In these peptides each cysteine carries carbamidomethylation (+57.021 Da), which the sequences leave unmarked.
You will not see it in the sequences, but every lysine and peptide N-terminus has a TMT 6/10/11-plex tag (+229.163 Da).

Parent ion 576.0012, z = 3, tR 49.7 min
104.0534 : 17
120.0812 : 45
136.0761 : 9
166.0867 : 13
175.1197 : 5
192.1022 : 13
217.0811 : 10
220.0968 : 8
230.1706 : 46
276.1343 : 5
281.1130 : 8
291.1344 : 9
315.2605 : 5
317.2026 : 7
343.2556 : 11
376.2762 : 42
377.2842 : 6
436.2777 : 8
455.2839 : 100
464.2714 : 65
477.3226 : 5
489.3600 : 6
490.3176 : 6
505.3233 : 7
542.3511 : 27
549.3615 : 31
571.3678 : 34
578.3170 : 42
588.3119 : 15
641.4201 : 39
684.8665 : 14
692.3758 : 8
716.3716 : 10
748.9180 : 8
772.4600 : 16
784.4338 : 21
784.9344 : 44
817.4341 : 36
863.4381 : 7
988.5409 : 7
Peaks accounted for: no assignments
Leading candidate: not identified

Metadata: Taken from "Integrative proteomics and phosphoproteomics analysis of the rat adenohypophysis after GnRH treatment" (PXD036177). The sample was sourced from Rattus norvegicus. Experimental condition: material: adenohypophysis; multiplexed conditions: negative control and GnRH (gonadorelin) treated. The digest was prepared with trypsin. Setup: Q Exactive HF, HCD.